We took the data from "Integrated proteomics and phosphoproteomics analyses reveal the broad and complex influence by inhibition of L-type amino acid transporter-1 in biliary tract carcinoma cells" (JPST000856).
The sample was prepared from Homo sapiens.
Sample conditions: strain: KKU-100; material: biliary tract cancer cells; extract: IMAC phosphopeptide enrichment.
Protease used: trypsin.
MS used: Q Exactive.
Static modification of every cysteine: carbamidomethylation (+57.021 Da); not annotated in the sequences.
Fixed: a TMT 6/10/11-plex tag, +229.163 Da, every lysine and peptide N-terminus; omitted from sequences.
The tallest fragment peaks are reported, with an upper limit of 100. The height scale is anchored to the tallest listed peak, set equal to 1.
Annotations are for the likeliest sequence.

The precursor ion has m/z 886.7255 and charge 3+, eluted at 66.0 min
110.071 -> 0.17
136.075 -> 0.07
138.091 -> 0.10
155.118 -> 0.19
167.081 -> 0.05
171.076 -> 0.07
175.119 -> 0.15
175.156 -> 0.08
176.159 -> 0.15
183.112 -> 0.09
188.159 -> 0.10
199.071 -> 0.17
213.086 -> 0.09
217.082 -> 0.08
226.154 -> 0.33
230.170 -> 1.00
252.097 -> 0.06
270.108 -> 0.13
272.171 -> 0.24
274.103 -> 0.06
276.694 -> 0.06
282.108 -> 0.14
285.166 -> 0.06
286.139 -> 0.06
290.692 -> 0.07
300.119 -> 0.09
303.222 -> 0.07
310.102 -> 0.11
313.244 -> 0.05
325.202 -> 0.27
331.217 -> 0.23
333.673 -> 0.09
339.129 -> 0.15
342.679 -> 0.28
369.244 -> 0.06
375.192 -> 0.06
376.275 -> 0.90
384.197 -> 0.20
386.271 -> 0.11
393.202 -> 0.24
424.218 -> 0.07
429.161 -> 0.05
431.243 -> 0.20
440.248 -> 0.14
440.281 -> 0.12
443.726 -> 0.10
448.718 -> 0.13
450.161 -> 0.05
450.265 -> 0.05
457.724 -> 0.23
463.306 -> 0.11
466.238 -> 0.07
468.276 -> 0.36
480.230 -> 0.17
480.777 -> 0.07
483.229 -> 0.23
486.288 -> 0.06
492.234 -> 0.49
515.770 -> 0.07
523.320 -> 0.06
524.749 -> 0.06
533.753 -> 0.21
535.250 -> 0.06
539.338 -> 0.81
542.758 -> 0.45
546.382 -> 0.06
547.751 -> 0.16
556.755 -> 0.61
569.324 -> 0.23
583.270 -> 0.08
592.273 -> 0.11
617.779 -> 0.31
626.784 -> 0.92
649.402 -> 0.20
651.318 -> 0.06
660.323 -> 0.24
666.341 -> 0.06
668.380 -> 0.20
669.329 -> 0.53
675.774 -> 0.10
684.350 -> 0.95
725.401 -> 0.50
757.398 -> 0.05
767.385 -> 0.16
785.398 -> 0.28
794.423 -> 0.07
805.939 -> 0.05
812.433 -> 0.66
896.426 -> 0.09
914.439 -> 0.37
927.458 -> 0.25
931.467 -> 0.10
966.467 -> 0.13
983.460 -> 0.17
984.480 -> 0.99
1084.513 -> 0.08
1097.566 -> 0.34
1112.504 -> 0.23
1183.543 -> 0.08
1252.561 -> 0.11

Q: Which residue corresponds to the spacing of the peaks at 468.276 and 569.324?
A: Subtraction gives 101.048, which matches the residue mass of threonine (T) (101.048).

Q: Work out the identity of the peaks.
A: 110.071 is imm H, 136.075 is imm Y, 199.071 is internal TD-H2O, 217.082 is internal TD, 230.170 is cleaved tag, 274.103 is internal SGE, 285.166 is b3++, 286.139 is internal LGD, 303.222 is a1+, 331.217 is b1+, 333.673 is b4-H2O++, 342.679 is b4++, 376.275 is y1+, 384.197 is b5-H2O++, 393.202 is b5++, 440.281 is a2+, 448.718 is b6-H2O++, 450.265 is b2-H2O+, 457.724 is b6++, 468.276 is b2+, 492.234 is b7-H3PO4++, 539.338 is y2+, 556.755 is b8-H3PO4++, 569.324 is b3+, 592.273 is b9-H3PO4++, 666.341 is b4-H2O+, 668.380 is y3+, 675.774 is b10-H3PO4++, 684.350 is b4+, 725.401 is y4+, 757.398 is a5+, 767.385 is b5-H2O+, 785.398 is b5+, 794.423 is y5-H2O+, 812.433 is y5+, 896.426 is b6-H2O+, 914.439 is b6+, 927.458 is y6+, 966.467 is y7-H2O+, 983.460 is b7-H3PO4+, 984.480 is y7+, 1097.566 is y8+, 1112.504 is b8-H3PO4+, 1183.543 is b9-H3PO4+

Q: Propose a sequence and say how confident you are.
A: THTDTES(ph)EAS(ph)ILGDSGEYK (0.99)

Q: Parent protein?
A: Peptidyl-tRNA hydrolase 2, mitochondrial (PTRH2, Q9Y3E5), residues 48 to 66.

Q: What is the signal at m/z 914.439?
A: You are looking at b6+ at m/z 914.439, which corresponds to the first 6 residues (THTDTE), charge 1+.

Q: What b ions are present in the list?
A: b1, b2, b3, b4, b5 and b6.

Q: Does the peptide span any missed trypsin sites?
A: None were missed.